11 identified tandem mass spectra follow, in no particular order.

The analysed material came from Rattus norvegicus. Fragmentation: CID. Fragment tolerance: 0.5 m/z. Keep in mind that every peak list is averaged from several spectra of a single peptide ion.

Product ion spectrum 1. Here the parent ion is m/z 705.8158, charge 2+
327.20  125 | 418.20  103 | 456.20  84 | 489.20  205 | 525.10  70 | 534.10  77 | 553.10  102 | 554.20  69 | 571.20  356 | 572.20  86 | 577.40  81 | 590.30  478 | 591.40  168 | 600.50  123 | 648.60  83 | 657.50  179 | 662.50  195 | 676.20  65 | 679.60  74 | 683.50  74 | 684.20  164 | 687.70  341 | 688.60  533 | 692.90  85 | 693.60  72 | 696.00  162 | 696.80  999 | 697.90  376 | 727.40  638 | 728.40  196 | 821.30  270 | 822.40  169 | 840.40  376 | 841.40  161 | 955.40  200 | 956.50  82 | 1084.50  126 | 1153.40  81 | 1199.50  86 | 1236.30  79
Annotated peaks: [(696.80, "precursor-H2O²⁺"), (727.40, "y6"), (590.30, "y5"), (840.40, "y7"), (571.20, "b5"), (821.30, "b7"), (489.20, "y4"), (955.40, "y8"), (728.40, "y6 isotope"), (657.50, "y11²⁺"), (591.40, "y5 isotope"), (684.20, "b6"), (841.40, "y7 isotope"), (1084.50, "y9"), (327.20, "b3"), (600.50, "y10²⁺"), (418.20, "y3"), (553.10, "b5-H2O"), (1199.50, "y10"), (572.20, "b5 isotope"), (456.20, "b4"), (956.50, "y8 isotope"), (1236.30, "b11")]
Sequence: PNDEDIHTANER - very high
Modifications: none; Share of listed intensity explained: 67%; Cleavages seen: 10 of 11; Taxon: Rattus norvegicus

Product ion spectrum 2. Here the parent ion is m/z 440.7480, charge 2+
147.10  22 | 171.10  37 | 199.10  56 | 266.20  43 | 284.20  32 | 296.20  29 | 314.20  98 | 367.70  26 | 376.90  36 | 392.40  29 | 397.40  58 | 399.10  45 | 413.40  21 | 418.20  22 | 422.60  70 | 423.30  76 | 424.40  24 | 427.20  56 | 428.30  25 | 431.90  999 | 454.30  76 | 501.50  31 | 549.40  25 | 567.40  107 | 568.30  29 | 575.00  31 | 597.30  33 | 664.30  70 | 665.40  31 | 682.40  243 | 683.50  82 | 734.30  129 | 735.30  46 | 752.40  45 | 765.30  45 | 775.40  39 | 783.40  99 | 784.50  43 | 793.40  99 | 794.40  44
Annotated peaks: [(431.90, "precursor-H2O²⁺"), (682.40, "y6"), (734.30, "b7"), (567.40, "y5"), (783.40, "y7"), (314.20, "b3"), (683.50, "y6 isotope"), (454.30, "y4"), (664.30, "y6-H2O"), (397.40, "y3"), (427.20, "b4"), (199.10, "b2"), (735.30, "b7 isotope"), (784.50, "y7 isotope"), (266.20, "y2-H2O"), (171.10, "a2"), (597.30, "b6"), (284.20, "y2"), (296.20, "b3-H2O"), (568.30, "y5 isotope"), (549.40, "y5-H2O"), (147.10, "y1")]
Sequence: PTDIGLHK - very high
Modifications: none; Share of listed intensity explained: 77%; Cleavages seen: 7 of 7; Taxon: Rattus norvegicus

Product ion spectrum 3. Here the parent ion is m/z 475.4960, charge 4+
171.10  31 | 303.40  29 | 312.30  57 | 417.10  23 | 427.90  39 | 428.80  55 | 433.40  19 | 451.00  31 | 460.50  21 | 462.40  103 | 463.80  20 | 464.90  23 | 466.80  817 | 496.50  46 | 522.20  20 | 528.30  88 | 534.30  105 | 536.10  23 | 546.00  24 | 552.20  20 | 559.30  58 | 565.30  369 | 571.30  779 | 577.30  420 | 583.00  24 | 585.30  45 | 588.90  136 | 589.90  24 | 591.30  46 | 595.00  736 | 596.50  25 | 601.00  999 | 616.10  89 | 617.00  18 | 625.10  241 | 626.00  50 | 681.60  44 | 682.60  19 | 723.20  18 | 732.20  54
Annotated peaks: [(601.00, "y16³⁺"), (466.80, "b13³⁺"), (577.30, "y15³⁺"), (625.10, "y11²⁺"), (534.30, "y14³⁺"), (616.10, "y5 or y11-H2O²⁺"), (528.30, "y14-H2O³⁺ or y14-NH3³⁺"), (496.50, "y8²⁺"), (681.60, "y12²⁺"), (171.10, "b2"), (596.50, "y10²⁺"), (546.00, "y9²⁺")]
Sequence: VAEHTLGTVHTHNAHFK - very high
Modifications: none; Share of listed intensity explained: 51%; Cleavages seen: 9 of 16; Taxon: Rattus norvegicus

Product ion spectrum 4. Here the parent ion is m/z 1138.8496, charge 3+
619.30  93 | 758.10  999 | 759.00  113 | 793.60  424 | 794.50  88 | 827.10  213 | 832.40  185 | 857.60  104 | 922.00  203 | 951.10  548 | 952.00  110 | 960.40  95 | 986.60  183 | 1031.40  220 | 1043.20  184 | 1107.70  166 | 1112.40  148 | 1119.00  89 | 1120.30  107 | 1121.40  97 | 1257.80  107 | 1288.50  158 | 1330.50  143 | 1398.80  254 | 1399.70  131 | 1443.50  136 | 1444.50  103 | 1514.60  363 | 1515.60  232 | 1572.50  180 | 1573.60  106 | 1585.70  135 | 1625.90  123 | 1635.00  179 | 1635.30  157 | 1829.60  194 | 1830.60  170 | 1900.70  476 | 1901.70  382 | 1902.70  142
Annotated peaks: [(758.10, "y14²⁺"), (951.10, "b17²⁺"), (1900.70, "b17"), (793.60, "y15²⁺"), (1901.70, "b17 isotope"), (1514.60, "y14"), (1398.80, "b26²⁺"), (1515.60, "y14 isotope"), (1031.40, "y9"), (922.00, "y17²⁺"), (1829.60, "b16"), (832.40, "y7"), (1043.20, "y19²⁺"), (986.60, "y18²⁺"), (1572.50, "b14"), (1635.00, "b30²⁺"), (1830.60, "b16 isotope"), (1107.70, "y20²⁺"), (1288.50, "y12"), (1112.40, "b10-H2O"), (1330.50, "b12"), (1443.50, "b13"), (1585.70, "y15"), (1625.90, "b30-H2O²⁺"), (1257.80, "y23²⁺"), (1573.60, "b14 isotope"), (857.60, "y16²⁺"), (1444.50, "b13 isotope"), (960.40, "y8"), (619.30, "y5"), (1119.00, "b21-H2O²⁺")]
Sequence: TFPPEEAETQAELEEQAPEGAEAQNVEDEVK - high
Modifications: none; Share of listed intensity explained: 86%; Cleavages seen: 14 of 30

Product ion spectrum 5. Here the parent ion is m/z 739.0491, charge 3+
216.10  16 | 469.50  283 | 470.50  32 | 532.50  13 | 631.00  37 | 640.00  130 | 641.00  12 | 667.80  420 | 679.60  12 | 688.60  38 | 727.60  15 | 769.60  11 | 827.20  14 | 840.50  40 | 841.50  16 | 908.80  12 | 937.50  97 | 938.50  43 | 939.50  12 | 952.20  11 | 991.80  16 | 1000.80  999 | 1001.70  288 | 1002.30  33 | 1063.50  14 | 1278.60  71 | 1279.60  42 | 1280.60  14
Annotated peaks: [(1000.80, "y18²⁺"), (667.80, "y18³⁺"), (469.50, "y9²⁺"), (640.00, "b11²⁺"), (937.50, "y9"), (1278.60, "b11"), (938.50, "y9 isotope"), (1279.60, "b11 isotope"), (840.50, "y8"), (688.60, "b12²⁺"), (631.00, "b11-H2O²⁺"), (841.50, "y8 isotope"), (216.10, "b2")]
Sequence: SQPSYDRPSFLPPGPGLMLR - high
Modifications: none; Share of listed intensity explained: 81%; Cleavages seen: 3 of 19; Taxon: Rattus norvegicus

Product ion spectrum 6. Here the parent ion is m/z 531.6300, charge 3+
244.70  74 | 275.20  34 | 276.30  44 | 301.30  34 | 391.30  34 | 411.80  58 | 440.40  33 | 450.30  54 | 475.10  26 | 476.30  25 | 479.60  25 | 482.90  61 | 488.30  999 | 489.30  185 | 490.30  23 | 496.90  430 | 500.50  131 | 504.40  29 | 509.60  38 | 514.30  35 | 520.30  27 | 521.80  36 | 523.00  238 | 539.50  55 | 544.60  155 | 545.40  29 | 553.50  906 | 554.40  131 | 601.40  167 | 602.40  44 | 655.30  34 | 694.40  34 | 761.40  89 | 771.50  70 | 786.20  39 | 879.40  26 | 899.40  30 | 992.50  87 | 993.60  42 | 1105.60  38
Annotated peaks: [(488.30, "y4"), (553.50, "b10²⁺"), (496.90, "b9²⁺"), (489.30, "y4 isotope"), (601.40, "y5"), (544.60, "b10-H2O²⁺"), (992.50, "b9"), (244.70, "y4²⁺"), (771.50, "y7"), (411.80, "b7²⁺"), (602.40, "y5 isotope"), (276.30, "y2"), (993.60, "b9 isotope"), (1105.60, "b10"), (694.40, "b6"), (391.30, "y3"), (301.30, "y5²⁺"), (899.40, "y8"), (879.40, "b8")]
Sequence: THTQILQGLIPDTR - very high
Modifications: none; Share of listed intensity explained: 74%; Cleavages seen: 7 of 13

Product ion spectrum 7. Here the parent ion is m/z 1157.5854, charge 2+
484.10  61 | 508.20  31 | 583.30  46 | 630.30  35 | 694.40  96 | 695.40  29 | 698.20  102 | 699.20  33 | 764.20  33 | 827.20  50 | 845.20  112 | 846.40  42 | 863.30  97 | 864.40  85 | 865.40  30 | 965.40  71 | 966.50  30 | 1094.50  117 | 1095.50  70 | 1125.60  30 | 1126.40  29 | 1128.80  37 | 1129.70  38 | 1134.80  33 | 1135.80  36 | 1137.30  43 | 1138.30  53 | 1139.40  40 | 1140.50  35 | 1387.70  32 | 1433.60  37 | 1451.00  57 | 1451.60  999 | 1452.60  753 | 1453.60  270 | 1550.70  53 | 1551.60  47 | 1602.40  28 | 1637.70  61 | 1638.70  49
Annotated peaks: [(1451.60, "y13"), (1452.60, "y13 isotope"), (1094.50, "y10"), (845.20, "b8-H2O"), (863.30, "b8"), (694.40, "y6"), (864.40, "y8"), (965.40, "y9"), (1095.50, "y10 isotope"), (1637.70, "y15"), (1550.70, "y14"), (1638.70, "y15 isotope"), (1551.60, "y14 isotope"), (764.20, "b7"), (508.20, "y4"), (865.40, "y8 isotope"), (966.50, "y9 isotope"), (695.40, "y6 isotope")]
Sequence: SEVVDFSVPFIETGISVM[Oxidation]VSR - high
Modifications: oxidation on M18; Share of listed intensity explained: 70%; Cleavages seen: 8 of 20; Taxon: Rattus norvegicus

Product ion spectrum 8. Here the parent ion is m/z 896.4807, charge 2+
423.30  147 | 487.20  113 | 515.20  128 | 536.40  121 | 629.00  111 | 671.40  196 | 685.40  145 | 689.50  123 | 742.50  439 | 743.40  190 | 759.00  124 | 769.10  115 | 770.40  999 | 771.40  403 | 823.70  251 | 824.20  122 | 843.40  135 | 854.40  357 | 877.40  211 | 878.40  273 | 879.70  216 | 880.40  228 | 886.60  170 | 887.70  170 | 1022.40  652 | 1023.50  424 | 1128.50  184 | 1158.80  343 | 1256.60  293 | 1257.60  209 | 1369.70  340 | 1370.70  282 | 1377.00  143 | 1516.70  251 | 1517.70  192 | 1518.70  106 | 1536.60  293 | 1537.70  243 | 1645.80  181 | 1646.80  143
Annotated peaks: [(770.40, "b8"), (1022.40, "y8"), (1023.50, "y8 isotope"), (771.40, "b8 isotope"), (1369.70, "b13"), (1256.60, "b12"), (1536.60, "y14"), (1370.70, "b13 isotope"), (1516.70, "b14"), (1537.70, "y14 isotope"), (1257.60, "b12 isotope"), (671.40, "b7"), (1517.70, "b14 isotope"), (1128.50, "b11"), (1645.80, "b15"), (887.70, "precursor-H2O²⁺"), (423.30, "y3"), (685.40, "b13²⁺"), (1646.80, "b15 isotope"), (759.00, "b14²⁺"), (536.40, "y4"), (769.10, "y14²⁺"), (629.00, "b12²⁺")]
Sequence: VRPGGGFVPNFQLFEK - very high
Modifications: none; Share of listed intensity explained: 64%; Cleavages seen: 8 of 15

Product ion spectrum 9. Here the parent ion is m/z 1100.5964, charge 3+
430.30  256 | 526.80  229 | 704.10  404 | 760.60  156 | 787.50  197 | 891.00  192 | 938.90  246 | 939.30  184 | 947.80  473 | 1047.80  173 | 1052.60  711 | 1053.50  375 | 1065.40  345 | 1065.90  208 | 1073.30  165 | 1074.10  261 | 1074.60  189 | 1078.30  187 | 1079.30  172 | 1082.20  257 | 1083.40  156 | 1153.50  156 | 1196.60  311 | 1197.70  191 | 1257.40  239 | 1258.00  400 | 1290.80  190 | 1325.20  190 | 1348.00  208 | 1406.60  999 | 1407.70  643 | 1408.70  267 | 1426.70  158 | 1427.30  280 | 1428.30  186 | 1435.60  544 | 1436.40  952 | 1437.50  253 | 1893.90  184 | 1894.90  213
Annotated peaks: [(1406.60, "y15"), (1052.60, "y11"), (1407.70, "y15 isotope"), (1435.60, "b29²⁺"), (947.80, "b18²⁺"), (704.10, "y15²⁺"), (1053.50, "y11 isotope"), (1196.60, "y13"), (1074.10, "y22²⁺"), (430.30, "y4"), (938.90, "b18-H2O²⁺ or b18-NH3²⁺"), (1257.40, "b25²⁺"), (526.80, "y11²⁺"), (1894.90, "b18 isotope"), (787.50, "y8"), (891.00, "b17²⁺"), (1197.70, "y13 isotope"), (1893.90, "b18"), (1426.70, "b29-H2O²⁺"), (760.60, "y16²⁺"), (1153.50, "b11")]
Sequence: VRGPDASPFLLGLLTNELPLSGPPAGATQPSAR - high
Modifications: none; Share of listed intensity explained: 59%; Cleavages seen: 7 of 32

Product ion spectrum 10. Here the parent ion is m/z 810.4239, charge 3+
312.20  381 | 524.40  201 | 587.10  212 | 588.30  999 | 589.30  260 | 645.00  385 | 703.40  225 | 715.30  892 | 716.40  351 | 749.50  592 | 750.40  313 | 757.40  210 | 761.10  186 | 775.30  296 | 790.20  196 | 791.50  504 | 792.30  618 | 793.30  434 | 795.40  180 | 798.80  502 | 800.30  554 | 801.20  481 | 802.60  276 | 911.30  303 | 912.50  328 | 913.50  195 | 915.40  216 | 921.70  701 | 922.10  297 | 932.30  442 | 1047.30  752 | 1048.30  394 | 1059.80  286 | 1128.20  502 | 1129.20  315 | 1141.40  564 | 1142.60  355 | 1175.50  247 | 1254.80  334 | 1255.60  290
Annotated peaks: [(588.30, "y4"), (715.30, "b6"), (1047.30, "y8"), (749.50, "b13²⁺"), (1141.40, "b10"), (1128.20, "b19²⁺"), (932.30, "y7"), (1048.30, "y8 isotope"), (645.00, "y10²⁺"), (312.20, "y2"), (1142.60, "b10 isotope"), (716.40, "b6 isotope"), (1254.80, "b11"), (911.30, "b8"), (922.10, "y15²⁺"), (1059.80, "b18²⁺"), (589.30, "y4 isotope"), (1175.50, "y9"), (703.40, "y5"), (915.40, "y7-NH3"), (587.10, "b5"), (524.40, "y8²⁺"), (795.40, "b7-NH3")]
Sequence: RALVFQPVTELKDQTDFEHR - very high
Modifications: none; Share of listed intensity explained: 59%; Cleavages seen: 11 of 19; Taxon: Rattus norvegicus

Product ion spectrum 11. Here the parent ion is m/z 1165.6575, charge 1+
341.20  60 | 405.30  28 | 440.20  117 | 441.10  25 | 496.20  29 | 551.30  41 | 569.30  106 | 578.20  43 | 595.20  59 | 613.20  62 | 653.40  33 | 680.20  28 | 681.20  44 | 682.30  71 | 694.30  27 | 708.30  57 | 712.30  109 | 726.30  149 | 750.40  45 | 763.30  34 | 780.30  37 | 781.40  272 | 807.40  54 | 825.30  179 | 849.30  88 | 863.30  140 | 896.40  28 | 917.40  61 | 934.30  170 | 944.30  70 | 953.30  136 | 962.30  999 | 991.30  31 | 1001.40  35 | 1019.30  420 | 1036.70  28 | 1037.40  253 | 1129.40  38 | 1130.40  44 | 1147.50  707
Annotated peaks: [(962.30, "b9"), (1147.50, "precursor-H2O"), (1019.30, "b10"), (781.40, "y7"), (825.30, "b8"), (934.30, "a9"), (726.30, "b7"), (953.30, "y9"), (440.20, "y4"), (569.30, "y5 or a6"), (708.30, "b7-H2O"), (807.40, "b8-H2O"), (896.40, "y8"), (441.10, "y4 isotope")]
Sequence: VLGDVIEVHGK - very high
Modifications: none; Share of listed intensity explained: 69%; Cleavages seen: 7 of 10; Taxon: Rattus norvegicus